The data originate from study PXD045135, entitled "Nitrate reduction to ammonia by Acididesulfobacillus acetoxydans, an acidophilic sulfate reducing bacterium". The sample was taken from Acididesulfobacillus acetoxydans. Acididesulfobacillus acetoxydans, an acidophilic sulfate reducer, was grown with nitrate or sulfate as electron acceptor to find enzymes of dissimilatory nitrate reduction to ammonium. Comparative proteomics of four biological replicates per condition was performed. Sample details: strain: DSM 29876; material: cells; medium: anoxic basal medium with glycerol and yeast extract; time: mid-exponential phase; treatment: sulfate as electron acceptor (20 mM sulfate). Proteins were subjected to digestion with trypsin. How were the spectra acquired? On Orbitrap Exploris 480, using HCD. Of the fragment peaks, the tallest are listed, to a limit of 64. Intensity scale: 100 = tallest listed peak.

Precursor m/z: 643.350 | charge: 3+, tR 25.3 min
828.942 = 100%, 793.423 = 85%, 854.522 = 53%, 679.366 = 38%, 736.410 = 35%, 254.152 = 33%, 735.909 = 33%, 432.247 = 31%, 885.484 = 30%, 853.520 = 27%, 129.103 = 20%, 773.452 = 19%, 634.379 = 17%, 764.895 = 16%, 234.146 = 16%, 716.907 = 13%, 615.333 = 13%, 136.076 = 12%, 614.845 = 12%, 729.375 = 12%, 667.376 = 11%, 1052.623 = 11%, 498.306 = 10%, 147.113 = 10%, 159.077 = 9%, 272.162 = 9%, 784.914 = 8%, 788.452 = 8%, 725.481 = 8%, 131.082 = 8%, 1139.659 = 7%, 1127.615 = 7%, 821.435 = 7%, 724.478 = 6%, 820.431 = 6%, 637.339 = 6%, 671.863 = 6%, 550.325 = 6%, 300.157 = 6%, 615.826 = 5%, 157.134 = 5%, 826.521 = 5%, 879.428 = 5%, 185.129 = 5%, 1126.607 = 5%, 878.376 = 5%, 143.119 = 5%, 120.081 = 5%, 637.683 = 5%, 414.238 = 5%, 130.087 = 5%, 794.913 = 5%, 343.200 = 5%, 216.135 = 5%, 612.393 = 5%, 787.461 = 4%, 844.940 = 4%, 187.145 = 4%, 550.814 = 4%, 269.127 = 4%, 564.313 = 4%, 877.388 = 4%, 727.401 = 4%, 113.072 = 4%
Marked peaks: [(147.11, "y1"), (550.33, "y9++"), (614.85, "y10++"), (679.37, "y11++"), (735.91, "y12++"), (793.42, "y13++"), (828.94, "y14++"), (885.48, "y15++"), (159.08, "b2"), (272.16, "b3"), (343.20, "b4"), (129.10, "y1-H2O"), (130.09, "y1-NH3"), (727.40, "y12-NH3++"), (784.91, "y13-NH3++"), (820.43, "y14-NH3++"), (254.15, "b3-H2O"), (131.08, "a2"), (637.34, "p-H2O+++"), (157.13, "int(LA-CO)"), (185.13, "int(LA)"), (300.16, "int(LAD)"), (736.41, "y12++ M+1")]
Hits:
1. GTLADIEEQVQREGVRK, very strong, 99%
PTMs: none; Molecular formula: C80H138N26O29; Share of listed intensity explained: 54%; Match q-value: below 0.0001; Stretches of unproven order: G1-T2, Q9-R16
Likely co-fragmented peptide: RLIDILEPTSK, 2+, precursor 642.88. Ions: y2 234.15, y4 432.25, b4 498.31, b6 724.48, y7 787.46, b7 853.52